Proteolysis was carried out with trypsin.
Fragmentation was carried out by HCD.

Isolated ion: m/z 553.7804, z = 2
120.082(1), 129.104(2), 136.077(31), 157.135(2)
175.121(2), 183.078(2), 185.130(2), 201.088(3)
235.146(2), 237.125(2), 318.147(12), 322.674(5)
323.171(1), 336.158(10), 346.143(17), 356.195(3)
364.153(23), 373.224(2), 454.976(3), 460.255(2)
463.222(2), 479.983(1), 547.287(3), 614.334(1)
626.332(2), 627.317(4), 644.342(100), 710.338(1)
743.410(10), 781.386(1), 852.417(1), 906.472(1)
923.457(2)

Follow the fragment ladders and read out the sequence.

Given a precursor m/z of 553.7804 and a charge of 2+, the neutral mass equals 1105.546 Da.

Reading from the C-terminal end, the y series starts at water plus a proton (19.018):
y1 175.121: +156.103 = R
y3 373.224: +198.103 = a gap consistent with P + T
y4 460.255: +87.031 = S
y5 547.287: +87.032 = S
y6 644.342: +97.055 = P
y7 743.410: +99.068 = V
y8 906.472: +163.062 = Y
Taking the last y ion from MH+ leaves 200.08 = a gap consistent with A + E

From a start of one proton (1.007), the b ions read from the N-terminal end:
b2 201.088: +200.081 = a gap consistent with A + E
b3 364.153: +163.065 = Y
b4 463.222: +99.069 = V

That gives [200.081 Da]YVPSS[198.103 Da]R; these steps do not settle the rest.

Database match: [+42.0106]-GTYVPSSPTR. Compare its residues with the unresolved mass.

[+42.0106]-GT weighs 200.080, for the gap of 200.081.
PT weighs 198.100, for the gap of 198.103.
The peptide's calculated mass is 1105.540 Da.

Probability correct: 0.99
Assigned peaks:
  644.342 y6
  136.077 immonium Y
  364.153 b3
  346.143 b3-H2O
  336.158 a3
  743.410 y7
  322.674 y6^2+
  627.317 y6-NH3
  201.088 b2
  547.287 y5
  356.195 y3-NH3
  626.332 y6-H2O
  175.121 y1
  463.222 b4
  460.255 y4
  373.224 y3
  183.078 b2-H2O
  906.472 y8